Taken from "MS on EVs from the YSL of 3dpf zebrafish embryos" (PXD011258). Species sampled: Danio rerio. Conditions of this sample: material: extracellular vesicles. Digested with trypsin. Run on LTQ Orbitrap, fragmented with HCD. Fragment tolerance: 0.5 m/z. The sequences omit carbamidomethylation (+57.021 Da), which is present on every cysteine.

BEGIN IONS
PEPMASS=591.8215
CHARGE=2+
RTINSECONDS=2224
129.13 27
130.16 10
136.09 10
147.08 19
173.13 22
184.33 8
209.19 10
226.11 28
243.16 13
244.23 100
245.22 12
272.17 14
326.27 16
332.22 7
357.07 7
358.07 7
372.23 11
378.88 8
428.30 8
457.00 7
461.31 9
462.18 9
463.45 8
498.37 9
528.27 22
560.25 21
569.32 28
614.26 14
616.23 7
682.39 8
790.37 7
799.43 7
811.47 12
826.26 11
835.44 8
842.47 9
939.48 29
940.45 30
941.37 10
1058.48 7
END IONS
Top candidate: NKEEIPLDPK (very high, 99%)
Molecular formula: C52H87N13O18
Theoretical neutral mass: 1181.6292 Da
Matched intensity: 54%
Bond coverage: 6 of 9
Protein: Junctional adhesion molecule 3B (jam3b, A3KPA0)
Peak assignments: 147.08 is y1; 244.23 is y2; 569.32 is y5; 682.39 is y6; 811.47 is y7; 940.45 is y8; 243.16 is b2; 372.23 is b3; 614.26 is b5; 939.48 is b8; 129.13 is y1-H2O; 226.11 is b2-NH3 or y2-H2O; 941.37 is y8 iso1